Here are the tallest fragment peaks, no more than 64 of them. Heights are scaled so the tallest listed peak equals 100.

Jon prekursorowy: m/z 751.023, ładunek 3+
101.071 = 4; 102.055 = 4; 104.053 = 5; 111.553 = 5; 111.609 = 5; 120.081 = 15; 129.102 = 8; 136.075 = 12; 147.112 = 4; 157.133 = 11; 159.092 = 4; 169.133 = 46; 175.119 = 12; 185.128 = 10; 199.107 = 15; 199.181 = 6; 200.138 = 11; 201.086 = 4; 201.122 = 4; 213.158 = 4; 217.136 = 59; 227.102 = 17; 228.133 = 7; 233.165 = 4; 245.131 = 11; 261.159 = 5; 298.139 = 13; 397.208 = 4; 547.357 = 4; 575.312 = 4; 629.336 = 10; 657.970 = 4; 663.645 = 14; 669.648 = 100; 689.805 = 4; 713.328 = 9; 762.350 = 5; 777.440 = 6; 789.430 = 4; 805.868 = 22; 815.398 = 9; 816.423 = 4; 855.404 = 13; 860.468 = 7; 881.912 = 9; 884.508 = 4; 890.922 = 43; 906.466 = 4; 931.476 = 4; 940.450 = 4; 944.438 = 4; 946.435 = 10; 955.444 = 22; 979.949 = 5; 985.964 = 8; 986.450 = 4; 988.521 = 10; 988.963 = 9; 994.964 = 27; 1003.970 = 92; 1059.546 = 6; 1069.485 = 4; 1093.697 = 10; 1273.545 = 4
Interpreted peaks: 175.12 y1; 629.34 y7; 944.44 y10; 762.35 y15 2+; 805.87 y16 2+; 855.40 y17 2+; 890.92 y18 2+; 955.44 y19 2+; 1003.97 y20 2+; 669.65 y20 3+; 1069.49 y21 2+; 713.33 y21 3+; 245.13 b2; 815.40 b8; 881.91 y18-H2O 2+; 946.44 y19-H2O 2+; 994.96 y20-H2O 2+; 217.14 a2; 199.11 int PE-CO; 201.09 int EA; 201.12 int SI; 213.16 int IV; 227.10 int PE; 298.14 int PEA; 397.21 int PEAV; 102.06 immonium E; 104.05 immonium M
Rank 1: IMPEAVSSIEIVEGEGGPGSVR plus a calcium ion in place of two protons (+37.947 Da), site not determined
Assignment confidence: 0.90
Not ruled out: none close
Protein match: Bet v I/Major latex protein domain-containing protein (AXG93_4776s1230, A0A176VSB3); Position in protein: 152-173; Neutral mass: 2250.047 Da

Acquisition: Biological source: Marchantia polymorpha. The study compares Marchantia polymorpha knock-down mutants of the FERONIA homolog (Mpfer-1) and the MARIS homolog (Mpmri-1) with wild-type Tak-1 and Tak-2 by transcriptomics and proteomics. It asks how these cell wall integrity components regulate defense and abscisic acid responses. The digesting enzyme was trypsin. Acquisition: HCD on Q Exactive Plus.